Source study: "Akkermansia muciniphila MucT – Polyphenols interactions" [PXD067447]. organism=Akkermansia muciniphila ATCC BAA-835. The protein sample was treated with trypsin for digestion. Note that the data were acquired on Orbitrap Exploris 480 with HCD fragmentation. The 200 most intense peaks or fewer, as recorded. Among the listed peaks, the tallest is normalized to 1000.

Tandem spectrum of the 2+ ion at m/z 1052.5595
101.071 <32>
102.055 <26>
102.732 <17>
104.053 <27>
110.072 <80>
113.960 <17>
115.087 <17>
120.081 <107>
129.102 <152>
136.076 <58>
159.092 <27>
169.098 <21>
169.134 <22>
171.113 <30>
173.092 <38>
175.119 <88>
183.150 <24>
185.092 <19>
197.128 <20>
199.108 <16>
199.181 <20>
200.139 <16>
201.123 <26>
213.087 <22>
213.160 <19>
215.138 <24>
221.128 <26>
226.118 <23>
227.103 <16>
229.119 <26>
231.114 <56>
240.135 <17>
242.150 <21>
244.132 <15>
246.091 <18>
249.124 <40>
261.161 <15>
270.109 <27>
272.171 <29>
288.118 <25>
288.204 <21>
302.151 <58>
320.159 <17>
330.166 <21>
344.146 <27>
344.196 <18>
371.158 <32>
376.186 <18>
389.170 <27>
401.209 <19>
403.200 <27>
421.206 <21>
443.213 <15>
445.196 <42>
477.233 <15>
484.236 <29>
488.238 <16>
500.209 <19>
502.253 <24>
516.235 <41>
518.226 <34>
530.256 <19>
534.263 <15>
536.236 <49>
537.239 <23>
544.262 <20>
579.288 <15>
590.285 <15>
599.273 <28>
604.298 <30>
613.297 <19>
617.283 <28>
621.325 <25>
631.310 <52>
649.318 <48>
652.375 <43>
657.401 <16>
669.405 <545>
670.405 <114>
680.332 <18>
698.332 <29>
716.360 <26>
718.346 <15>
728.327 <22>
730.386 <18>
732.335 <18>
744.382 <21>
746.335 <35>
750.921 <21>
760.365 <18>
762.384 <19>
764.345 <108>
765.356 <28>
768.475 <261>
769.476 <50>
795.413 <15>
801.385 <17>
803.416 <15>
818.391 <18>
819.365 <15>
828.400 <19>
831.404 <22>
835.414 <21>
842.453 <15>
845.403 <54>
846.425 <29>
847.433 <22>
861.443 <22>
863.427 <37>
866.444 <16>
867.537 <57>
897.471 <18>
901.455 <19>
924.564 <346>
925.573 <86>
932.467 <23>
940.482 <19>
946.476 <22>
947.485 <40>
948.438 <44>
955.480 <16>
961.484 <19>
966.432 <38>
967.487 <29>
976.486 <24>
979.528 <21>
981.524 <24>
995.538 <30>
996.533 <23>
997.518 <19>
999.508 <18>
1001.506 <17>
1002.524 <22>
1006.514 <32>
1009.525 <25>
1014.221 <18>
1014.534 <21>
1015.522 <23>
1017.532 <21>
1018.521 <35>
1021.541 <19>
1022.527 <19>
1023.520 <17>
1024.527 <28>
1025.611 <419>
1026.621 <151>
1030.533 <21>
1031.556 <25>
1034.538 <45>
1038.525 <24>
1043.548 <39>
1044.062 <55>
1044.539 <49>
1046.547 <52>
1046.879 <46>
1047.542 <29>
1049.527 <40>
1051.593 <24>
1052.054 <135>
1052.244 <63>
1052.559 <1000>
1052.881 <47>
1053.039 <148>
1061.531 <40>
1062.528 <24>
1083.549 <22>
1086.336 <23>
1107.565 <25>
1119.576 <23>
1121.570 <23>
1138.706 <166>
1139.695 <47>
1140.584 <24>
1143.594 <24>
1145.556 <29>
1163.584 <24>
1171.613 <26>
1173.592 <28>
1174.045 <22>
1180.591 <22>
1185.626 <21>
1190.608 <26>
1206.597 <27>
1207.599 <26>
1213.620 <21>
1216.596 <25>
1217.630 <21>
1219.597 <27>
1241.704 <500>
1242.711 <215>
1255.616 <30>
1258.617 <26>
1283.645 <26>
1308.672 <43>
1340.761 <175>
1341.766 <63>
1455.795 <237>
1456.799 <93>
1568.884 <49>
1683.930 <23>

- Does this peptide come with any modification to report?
  Negative.

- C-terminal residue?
  Arginine [R].

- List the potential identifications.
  {"FTATDLDVCITGVVPANVLR": "confident, 99%"}

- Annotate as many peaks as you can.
  120.081 F immonium; 169.098 int(PA); 169.134 int(VP-CO); 173.092 int(TA); 175.119 y1; 197.128 int(VP); 201.123 int(DL-CO); 213.160 int(VL); 215.138 int(IT); 221.128 a2; 229.119 int(DL); 231.114 b2-H2O; 249.124 b2; 270.109 int(ATD-H2O); 288.118 int(ATD); 288.204 y2; 302.151 b3-H2O; 320.159 b3; 330.166 int(TDL); 344.146 int(DLD); 389.170 int(TATD); 403.200 b4-H2O; 421.206 b4; 443.213 int(DLDV); 445.196 int(TDLD); 518.226 b5-H2O; 536.236 b5; 537.239 b5 isotope; 621.325 a6; 631.310 b6-H2O; 649.318 b6; 652.375 y6-NH3; 669.405 y6; 670.405 y6 isotope; 746.335 b7-H2O; 764.345 b7; 768.475 y7; 769.476 y7 isotope; 842.453 y16++; 845.403 b8-H2O; 863.427 b8; 867.537 y8; 924.564 y9; 925.573 y9 isotope; 966.432 b9; 1025.611 y10; 1026.621 y10 isotope; 1043.548 prec-H2O++; 1044.062 prec-NH3++; 1052.559 prec++; 1138.706 y11; 1241.704 y12; 1242.711 y12 isotope; 1340.761 y13; 1341.766 y13 isotope; 1455.795 y14; 1456.799 y14 isotope; 1568.884 y15; 1683.930 y16

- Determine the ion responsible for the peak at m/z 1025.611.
  The peak at m/z 1025.611 is y10: the last 10 residues (TGVVPANVLR), charge 1+.

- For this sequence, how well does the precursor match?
  Taking 1052.5590 as the calculated m/z, the error equals +0.5 ppm.